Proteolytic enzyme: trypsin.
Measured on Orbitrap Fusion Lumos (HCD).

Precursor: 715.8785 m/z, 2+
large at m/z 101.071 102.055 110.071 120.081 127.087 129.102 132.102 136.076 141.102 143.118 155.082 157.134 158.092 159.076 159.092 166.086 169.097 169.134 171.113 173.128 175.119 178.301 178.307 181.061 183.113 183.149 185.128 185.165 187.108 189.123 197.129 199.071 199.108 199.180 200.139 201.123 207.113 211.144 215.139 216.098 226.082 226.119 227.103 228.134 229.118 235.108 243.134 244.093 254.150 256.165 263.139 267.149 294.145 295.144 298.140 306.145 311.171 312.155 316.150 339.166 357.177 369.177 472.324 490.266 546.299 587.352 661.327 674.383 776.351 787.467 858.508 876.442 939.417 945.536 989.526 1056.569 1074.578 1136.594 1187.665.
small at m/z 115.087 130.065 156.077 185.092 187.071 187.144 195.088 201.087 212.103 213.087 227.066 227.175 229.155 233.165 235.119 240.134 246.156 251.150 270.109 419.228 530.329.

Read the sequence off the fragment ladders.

A neutral mass of 1429.742 Da follows from the precursor at m/z 715.8785 with charge 2+.

Reading from the C-terminal end, the y series starts at water plus a proton (19.018):
y1 175.119: +156.101 = R
y2 246.156: +71.037 = A
y4 472.324: +226.168 = a gap consistent with L/I + L/I
y5 587.352: +115.028 = D
y6 674.383: +87.031 = S
y7 787.467: +113.084 = L/I
y8 858.508: +71.041 = A
y9 945.536: +87.028 = S
y10 1074.578: +129.042 = E
y11 1187.665: +113.087 = L/I
The whole peptide (MH+) lies 243.08 above the last y ion, matching a gap, perhaps D + Q, or E + N, or G + W

b ions, from the N-terminus, starting at a proton (1.007):
b2 244.093: +243.086 = a gap, perhaps D + Q, or E + N, or G + W
b3 357.177: +113.084 = L/I

That gives (243.086 Da)LESALSD(226.168 Da)AR; these steps do not settle the rest. Leu and Ile weigh the same, so both are written L.

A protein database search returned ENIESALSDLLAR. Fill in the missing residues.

243.086: EN, 243.086 by calculation
226.168: LL, 226.168 by calculation
The whole peptide comes to 1429.741 Da, against 1429.742 measured.

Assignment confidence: 99%
Explained peaks:
102.055	a1
158.092	y1-NH3
175.119	y1
216.098	a2
226.082	b2-H2O
227.066	b2-NH3
244.093	b2
246.156	y2
298.140	internal-LSD-H2O
316.150	internal-LSD
339.166	b3-H2O
357.177	b3
472.324	y4
587.352	y5
674.383	y6
787.467	y7
858.508	y8
945.536	y9
1056.569	y10-H2O
1074.578	y10
1187.665	y11
Probable second peptide in the scan: FFFLSGSDEILR/2 at m/z 715.87, with b2 295.144, y4 530.329, y8 876.442, y9 989.526, y10 1136.594